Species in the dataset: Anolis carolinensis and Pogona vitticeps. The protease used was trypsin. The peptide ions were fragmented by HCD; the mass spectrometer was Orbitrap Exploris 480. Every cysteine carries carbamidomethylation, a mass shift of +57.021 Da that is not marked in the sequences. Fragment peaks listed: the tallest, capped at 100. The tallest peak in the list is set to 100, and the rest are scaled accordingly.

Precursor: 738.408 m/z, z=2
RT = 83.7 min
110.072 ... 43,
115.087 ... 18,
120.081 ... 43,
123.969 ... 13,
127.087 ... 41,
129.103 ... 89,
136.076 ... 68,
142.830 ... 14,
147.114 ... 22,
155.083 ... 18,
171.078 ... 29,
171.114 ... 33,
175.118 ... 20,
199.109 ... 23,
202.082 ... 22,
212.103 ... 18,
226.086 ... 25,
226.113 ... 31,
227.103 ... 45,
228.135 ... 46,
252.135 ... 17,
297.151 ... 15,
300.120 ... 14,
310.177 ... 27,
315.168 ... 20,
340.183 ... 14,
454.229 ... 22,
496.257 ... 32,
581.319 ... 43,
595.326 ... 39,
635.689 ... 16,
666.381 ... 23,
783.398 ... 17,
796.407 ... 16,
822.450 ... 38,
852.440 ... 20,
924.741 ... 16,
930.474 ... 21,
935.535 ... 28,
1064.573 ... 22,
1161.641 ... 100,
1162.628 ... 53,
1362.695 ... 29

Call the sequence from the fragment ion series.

Precursor (2+) at m/z 738.408: neutral mass 1474.801 Da.

y series, C-terminal residue first, counted from water plus a proton (19.018):
y1 147.114: +128.096 = K
y2 310.177: +163.063 = Y
y3 496.257: +186.080 = W
y4 595.326: +99.069 = V
y6 822.450: +227.124 = a gap that fits A + R, or L/I + N, or Q + V (order open)
y7 935.535: +113.085 = L/I
y8 1064.573: +129.038 = E
y9 1161.641: +97.068 = P
Delta (MH+ - last y): 314.17 = a gap that fits K + W (order open)

b fragments, read from the N-terminus, starting with one proton (1.007):
b2 171.114: +170.107 = a gap that fits A + V, or G + L/I (order open)
b3 228.135: +57.021 = G
b4 315.168: +87.033 = S

These singly charged ions give only part of the sequence: [170.107]GSPEL[227.124]VWYK. Any L could be I.

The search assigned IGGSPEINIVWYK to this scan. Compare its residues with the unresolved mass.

170.107: IG, 170.106 by calculation
227.124: NI, 227.127 by calculation
The whole peptide comes to 1474.782 Da, against 1474.801 measured.

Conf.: 0.90
Ion assignments: 129.103 (y1-H2O), 136.076 (imm. Y), 147.114 (y1), 171.114 (b2), 199.109 (int. PE-CO), 202.082 (int. GGS), 227.103 (int. PE), 228.135 (b3), 297.151 (b4-H2O), 310.177 (y2), 315.168 (b4), 454.229 (int. PEIN), 496.257 (y3), 581.319 (y9 2+), 595.326 (y4), 666.381 (int. PEINIV), 822.450 (y6), 935.535 (y7), 1064.573 (y8), 1161.641 (y9), 1362.695 (y12)